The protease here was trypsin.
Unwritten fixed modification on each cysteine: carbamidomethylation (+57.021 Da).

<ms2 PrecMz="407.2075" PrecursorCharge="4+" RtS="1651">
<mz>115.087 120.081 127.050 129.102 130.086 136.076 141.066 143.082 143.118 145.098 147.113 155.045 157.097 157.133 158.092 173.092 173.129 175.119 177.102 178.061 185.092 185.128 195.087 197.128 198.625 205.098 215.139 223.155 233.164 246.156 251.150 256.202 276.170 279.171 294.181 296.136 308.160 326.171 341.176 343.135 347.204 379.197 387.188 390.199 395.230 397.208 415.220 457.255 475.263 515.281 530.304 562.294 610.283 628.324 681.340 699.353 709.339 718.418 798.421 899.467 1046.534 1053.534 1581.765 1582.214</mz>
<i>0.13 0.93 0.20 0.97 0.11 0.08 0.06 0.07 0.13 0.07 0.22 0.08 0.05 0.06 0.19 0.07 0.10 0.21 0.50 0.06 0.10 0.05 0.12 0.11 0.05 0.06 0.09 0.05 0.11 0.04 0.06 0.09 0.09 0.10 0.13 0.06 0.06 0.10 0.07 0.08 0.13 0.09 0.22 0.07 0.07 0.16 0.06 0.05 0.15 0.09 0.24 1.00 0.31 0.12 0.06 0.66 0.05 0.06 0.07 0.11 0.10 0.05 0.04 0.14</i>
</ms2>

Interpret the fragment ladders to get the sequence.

Precursor m/z = 407.2075, charge = 4+, neutral mass = 1624.801 Da.

The y ions, taken from the C-terminus, build up from water plus a proton (19.018):
y1 175.119: +156.101 = R
y2 246.156: +71.037 = A
y3 347.204: +101.048 = T
y4 475.263: +128.059 = Q
y5 562.294: +87.031 = S
y6 699.353: +137.059 = H
y7 798.421: +99.068 = V
y8 899.467: +101.046 = T
y9 1046.534: +147.067 = F
What is left from the last y ion to MH+: 579.27 = an open gap

Reading, N- to C-terminus: [579.27 Da]FTVHSQTAR (unresolved stretches are given as masses).

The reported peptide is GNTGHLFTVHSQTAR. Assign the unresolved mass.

The gap of 579.27 is GNTGHL, calculated 579.277.
Its calculated mass is 1624.807 Da, and the precursor gives 1624.801.

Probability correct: 99%
Fragment matches: 120.081 imm. F, 155.045 b2-NH3, 158.092 y1-NH3, 175.119 y1, 246.156 y2, 296.136 TGH internal, 341.176 y6-H2O++, 347.204 y3, 457.255 y4-H2O, 475.263 y4, 562.294 y5, 681.340 y6-H2O, 699.353 y6, 709.339 b7-H2O, 798.421 y7, 899.467 y8, 1046.534 y9